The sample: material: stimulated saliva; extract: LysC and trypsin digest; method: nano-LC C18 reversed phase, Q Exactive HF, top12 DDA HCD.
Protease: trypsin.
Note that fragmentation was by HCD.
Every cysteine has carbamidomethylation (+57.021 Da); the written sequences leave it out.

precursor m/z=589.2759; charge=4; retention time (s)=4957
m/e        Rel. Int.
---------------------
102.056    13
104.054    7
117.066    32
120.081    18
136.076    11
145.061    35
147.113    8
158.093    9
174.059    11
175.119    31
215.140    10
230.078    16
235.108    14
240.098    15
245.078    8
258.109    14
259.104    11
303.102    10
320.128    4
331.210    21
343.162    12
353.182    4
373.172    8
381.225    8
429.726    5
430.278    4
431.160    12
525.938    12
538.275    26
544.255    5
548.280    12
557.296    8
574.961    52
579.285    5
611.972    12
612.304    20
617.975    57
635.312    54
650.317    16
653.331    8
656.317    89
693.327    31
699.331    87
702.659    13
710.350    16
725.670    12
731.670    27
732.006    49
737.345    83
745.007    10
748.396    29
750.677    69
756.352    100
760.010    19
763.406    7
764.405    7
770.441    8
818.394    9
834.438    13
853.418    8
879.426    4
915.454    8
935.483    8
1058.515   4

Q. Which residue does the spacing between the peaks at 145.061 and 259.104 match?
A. gap=114.043; residue=asparagine (N); residue mass=114.043

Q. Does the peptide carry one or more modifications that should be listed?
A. No, none to report.

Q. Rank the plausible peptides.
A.
- SGNEDEFRNMVTRCNNVGVR: 99%

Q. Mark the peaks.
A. 175.119 y1, 331.210 y3, 430.278 y4, 818.394 y7, 538.275 y9^2, 653.331 y11^2, 710.350 y12^2, 525.938 y13^3, 574.961 y14^3, 617.975 y15^3, 656.317 y16^3, 699.331 y17^3, 737.345 y18^3, 756.352 y19^3, 145.061 b2, 259.104 b3, 158.093 y1-17, 1058.515 y9-17, 853.418 y14-17^2, 117.066 a2, 245.078 int. ED, 102.056 imm. E, 104.054 imm. M, 120.081 imm. F

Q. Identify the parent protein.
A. Pancreatic alpha-amylase (AMY2A, P04746), residues 88 to 107; it is shared, with other genes numbering 4.

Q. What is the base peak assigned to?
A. The annotation at m/z 756.352 is y19^3, which stands for the last 19 residues (GNEDEFRNMVTRCNNVGVR), charge 3+.

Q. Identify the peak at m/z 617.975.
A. The signal at m/z 617.975 corresponds to y15^3, namely the last 15 residues (EFRNMVTRCNNVGVR), charge 3+.